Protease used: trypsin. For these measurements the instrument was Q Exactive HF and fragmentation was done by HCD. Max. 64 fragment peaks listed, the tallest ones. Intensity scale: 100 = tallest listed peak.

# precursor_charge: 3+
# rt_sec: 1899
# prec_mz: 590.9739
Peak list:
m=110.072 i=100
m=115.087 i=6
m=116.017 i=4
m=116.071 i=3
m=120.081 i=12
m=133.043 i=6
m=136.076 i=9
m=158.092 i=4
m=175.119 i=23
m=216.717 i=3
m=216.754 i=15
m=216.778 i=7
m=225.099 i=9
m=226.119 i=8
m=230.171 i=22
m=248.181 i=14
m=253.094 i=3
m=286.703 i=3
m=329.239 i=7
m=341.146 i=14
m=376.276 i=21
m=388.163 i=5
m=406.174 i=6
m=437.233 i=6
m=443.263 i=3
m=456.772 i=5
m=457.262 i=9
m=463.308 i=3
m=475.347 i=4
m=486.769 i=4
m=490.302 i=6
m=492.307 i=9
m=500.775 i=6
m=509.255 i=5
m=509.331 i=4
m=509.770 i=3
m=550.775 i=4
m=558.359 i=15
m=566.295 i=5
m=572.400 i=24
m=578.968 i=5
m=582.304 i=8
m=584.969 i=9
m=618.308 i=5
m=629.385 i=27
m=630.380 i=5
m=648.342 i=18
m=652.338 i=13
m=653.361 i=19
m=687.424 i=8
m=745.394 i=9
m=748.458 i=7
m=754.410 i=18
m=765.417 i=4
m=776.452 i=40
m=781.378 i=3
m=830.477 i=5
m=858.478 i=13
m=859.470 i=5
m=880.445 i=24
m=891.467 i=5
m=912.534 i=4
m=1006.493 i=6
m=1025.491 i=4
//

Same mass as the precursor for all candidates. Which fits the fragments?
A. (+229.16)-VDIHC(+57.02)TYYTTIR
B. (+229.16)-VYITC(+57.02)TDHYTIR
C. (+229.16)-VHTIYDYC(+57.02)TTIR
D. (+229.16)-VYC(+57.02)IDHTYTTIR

D, namely (+229.16)-VYC(+57.02)IDHTYTTIR. Matched ions (b and y): 4 for A, 3 for B, 3 for C and 12 for D.

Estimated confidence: 99%
Fragment assignments:
m/z 175.12: y1
m/z 490.30: y4
m/z 653.36: y5
m/z 754.41: y6
m/z 891.47: y7
m/z 1006.49: y8
m/z 329.24: b1
m/z 492.31: b2
m/z 652.34: b3
m/z 765.42: b4
m/z 880.45: b5
m/z 509.26: b6++
m/z 158.09: y1-NH3
m/z 437.23: y7-H2O++
m/z 550.78: b7-H2O++
m/z 584.97: prec-H2O+++
m/z 110.07: Imm-H
m/z 133.04: Imm-C(cam)
m/z 136.08: Imm-Y
m/z 230.17: tag ion
Probable co-eluting peptide: (+229.16)-TTSEPLPQDPVK(+229.16) [z=3] - y1 376.28, y2 475.35, y3 572.40, b4 648.34, y4 687.42, b5 745.39, b6 858.48, y6 912.53